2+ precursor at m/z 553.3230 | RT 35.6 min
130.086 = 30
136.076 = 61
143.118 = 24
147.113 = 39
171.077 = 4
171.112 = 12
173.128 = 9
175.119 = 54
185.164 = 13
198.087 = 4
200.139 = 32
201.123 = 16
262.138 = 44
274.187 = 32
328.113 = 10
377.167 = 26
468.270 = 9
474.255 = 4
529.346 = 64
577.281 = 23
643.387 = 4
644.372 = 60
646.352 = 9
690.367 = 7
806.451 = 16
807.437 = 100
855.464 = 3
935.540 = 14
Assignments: y1 = 175.119, y4 = 529.346, y5 = 644.372, y6 = 807.437, y7 = 935.540, y7 2+ = 468.270, b2 = 171.112, a2 = 143.118, internal AK = 200.139, Y immonium = 136.076
Ranked matches: {"VAKYN[+0.9840]QLLR": 0.95}
Modifications: deamidation on N5
Elemental formula: C50H84N14O14
Mass error: +2.1 ppm
Matched intensity: 60%
Bonds covered: 5 of 8
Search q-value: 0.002

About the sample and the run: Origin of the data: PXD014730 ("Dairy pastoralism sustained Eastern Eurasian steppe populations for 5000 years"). Ancient dental calculus from individuals at archaeological sites in the Eastern Eurasian steppe was analysed by shotgun proteomics to detect dietary milk proteins. The aim was to date the onset of ruminant and horse dairying across about 5000 years. Recorded for this sample: organism: Homo sapiens (ancient); material: dental calculus; extract: demineralized, SP3 protein extraction. The digest was prepared with trypsin. The mass spectrometer was Q Exactive.